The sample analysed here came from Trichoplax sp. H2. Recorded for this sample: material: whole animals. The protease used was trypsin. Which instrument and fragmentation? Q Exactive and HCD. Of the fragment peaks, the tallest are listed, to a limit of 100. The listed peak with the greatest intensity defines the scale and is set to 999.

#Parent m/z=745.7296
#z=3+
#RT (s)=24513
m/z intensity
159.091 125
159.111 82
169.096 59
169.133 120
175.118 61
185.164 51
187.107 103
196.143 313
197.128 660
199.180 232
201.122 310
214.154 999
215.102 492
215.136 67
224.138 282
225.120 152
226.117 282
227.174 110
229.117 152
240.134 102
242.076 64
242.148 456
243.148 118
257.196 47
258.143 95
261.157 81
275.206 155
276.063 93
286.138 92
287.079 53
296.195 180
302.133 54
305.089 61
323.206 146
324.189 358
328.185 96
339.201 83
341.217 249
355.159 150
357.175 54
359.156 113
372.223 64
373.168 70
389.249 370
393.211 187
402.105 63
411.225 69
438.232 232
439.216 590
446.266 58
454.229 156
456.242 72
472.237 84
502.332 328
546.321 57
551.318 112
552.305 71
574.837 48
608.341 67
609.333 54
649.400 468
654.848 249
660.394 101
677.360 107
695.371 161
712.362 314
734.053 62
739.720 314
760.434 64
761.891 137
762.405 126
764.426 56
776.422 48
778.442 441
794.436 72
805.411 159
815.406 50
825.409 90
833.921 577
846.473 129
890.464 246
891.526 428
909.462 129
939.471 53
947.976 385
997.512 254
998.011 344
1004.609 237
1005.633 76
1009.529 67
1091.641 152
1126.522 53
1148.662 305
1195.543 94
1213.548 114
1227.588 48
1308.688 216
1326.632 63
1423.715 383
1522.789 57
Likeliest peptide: QLVDLGSVDC[+57.0215]GSLLEFLNKK
Confidence in the match: 99%
Mods: carbamidomethylation on C10
Intensity explained: 78%
Cleavages seen: 17 of 19
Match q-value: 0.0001
Residues whose order the peaks leave open: Q1-L2
Matched peaks: 159.111 is internal SV-CO; 169.096 is internal SV-H2O; 187.107 is internal SV; 199.180 is internal LL-CO; 201.122 is internal SL; 214.154 is a2; 215.102 is internal VD; 224.138 is b2-H2O; 225.120 is b2-NH3; 227.174 is internal LL; 229.117 is internal DL; 240.134 is internal LGS-H2O; 242.148 is b2; 257.196 is y2-H2O; 258.143 is internal LGS; 261.157 is internal FL; 275.206 is y2; 276.063 is internal DC[+57.0215]; 286.138 is internal DLG; 287.079 is internal C[+57.0215]GS-H2O; 302.133 is internal SVD; 305.089 is internal C[+57.0215]GS; 323.206 is b3-H2O; 324.189 is b3-NH3; 328.185 is internal LVD; 341.217 is b3; 359.156 is internal GSVD; 372.223 is y3-NH3; 373.168 is internal DLGS; 389.249 is y3; 438.232 is b4-H2O; 439.216 is b4-NH3; 446.266 is y7++; 456.242 is b4; 502.332 is y4; 546.321 is y9++; 551.318 is b5-H2O; 552.305 is b5-NH3; 574.837 is y10++; 608.341 is b6-H2O; 649.400 is y5; 654.848 is y11++; 695.371 is b7-H2O; 712.362 is y12++; 739.720 is parent-H2O+++; 760.434 is y6-H2O; 761.891 is y13++; 778.442 is y6; 794.436 is b8-H2O; 805.411 is y14++; 825.409 is y15-NH3++; 833.921 is y15++; 890.464 is y16++; 891.526 is y7; 909.462 is b9-H2O; 939.471 is y17-NH3++; 947.976 is y17++; 997.512 is y18++; 998.011 is y18++ iso1; 1004.609 is y8; 1091.641 is y9; 1126.522 is b11-H2O; 1148.662 is y10; 1213.548 is b12-H2O; 1308.688 is y11; 1326.632 is b13-H2O; 1423.715 is y12; 1522.789 is y13